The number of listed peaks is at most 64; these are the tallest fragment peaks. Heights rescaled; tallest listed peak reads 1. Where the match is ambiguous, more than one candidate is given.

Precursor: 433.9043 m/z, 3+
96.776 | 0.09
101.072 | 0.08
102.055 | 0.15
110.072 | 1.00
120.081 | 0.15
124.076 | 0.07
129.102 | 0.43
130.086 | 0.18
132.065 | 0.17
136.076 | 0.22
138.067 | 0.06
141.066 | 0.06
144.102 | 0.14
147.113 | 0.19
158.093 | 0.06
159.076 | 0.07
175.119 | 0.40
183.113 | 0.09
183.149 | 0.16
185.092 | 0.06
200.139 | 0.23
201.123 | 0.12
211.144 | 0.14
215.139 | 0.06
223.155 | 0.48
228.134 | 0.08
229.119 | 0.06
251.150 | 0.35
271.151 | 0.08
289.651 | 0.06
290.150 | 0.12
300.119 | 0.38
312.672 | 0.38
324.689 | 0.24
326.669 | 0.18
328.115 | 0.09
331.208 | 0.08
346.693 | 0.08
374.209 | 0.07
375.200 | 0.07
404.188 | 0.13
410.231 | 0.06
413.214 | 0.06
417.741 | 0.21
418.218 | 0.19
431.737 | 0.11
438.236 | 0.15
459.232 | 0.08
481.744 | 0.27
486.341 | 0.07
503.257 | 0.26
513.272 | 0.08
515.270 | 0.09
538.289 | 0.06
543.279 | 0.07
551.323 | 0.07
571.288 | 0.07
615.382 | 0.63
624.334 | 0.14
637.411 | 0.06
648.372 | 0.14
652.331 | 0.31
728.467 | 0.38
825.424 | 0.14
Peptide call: NRFPHPIYQK
ID confidence: confident, 99%
Monoisotopic mass: 1298.6884 Da | Mass error: +2.1 ppm | Cleavages seen: 8 of 9 | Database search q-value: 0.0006 | Neutral mass: 1298.691 Da
Fragment matches: H immonium = 110.072 | y1-H2O = 129.102 | b5 = 652.331 | y5 2+ = 324.689 | b3 = 418.218 | y1 = 147.113 | y1-NH3 = 130.086 | b5 2+ = 326.669 | F immonium = 120.081 | y3 = 438.236 | a5 = 624.334 | y5 = 648.372 | b7 2+ = 431.737 | b4 = 515.270 | b8 2+ = 513.272 | Q immonium = 101.072 | b2 = 271.151 | y4 = 551.323 | internal PIY = 374.209 | b6 2+ = 375.200 | internal RFPH = 538.289

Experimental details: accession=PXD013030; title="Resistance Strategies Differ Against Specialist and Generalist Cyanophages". Conditions of this sample: organism: Synechococcus; treatment: cyanophage infection. Protease for the digest: trypsin. Instrument used: Q Exactive. Fragmentation used: HCD.